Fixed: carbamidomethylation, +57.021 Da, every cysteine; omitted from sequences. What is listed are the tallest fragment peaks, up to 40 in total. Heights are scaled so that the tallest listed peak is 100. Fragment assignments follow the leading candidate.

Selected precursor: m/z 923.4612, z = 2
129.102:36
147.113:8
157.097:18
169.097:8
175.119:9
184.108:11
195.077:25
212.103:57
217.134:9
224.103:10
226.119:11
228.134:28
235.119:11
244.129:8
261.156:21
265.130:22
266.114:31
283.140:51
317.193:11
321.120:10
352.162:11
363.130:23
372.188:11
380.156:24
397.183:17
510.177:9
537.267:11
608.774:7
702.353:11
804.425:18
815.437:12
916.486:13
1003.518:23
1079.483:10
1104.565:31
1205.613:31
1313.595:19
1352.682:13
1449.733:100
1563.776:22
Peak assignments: 169.10 is internal PA | 175.12 is y1 | 184.11 is a2 | 195.08 is b2-NH3 | 212.10 is b2 | 265.13 is b3-H2O | 266.11 is b3-NH3 | 283.14 is b3 | 317.19 is y3 | 380.16 is b4-NH3 | 397.18 is b4 | 702.35 is y6 | 815.44 is y7 | 916.49 is y8 | 1003.52 is y9 | 1104.57 is y10 | 1205.61 is y11 | 1352.68 is y12 | 1449.73 is y13 | 1563.78 is y14
Plausible peptides: {"NPANPFTTSTLQQEAAR": "99%"}
Calculated mass: 1844.9017 Da; Error: +3.3 ppm; Explained intensity: 64%; Bonds covered: 12 of 16

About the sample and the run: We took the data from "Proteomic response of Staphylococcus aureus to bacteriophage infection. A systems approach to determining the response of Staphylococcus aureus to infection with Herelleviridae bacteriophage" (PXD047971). The sample material stems from Staphylococcus aureus. Sample conditions: strain: SA191REV (sequence type 239); material: cells; medium: LB. Digest: trypsin. Tandem mass spectra were obtained on Q Exactive HF.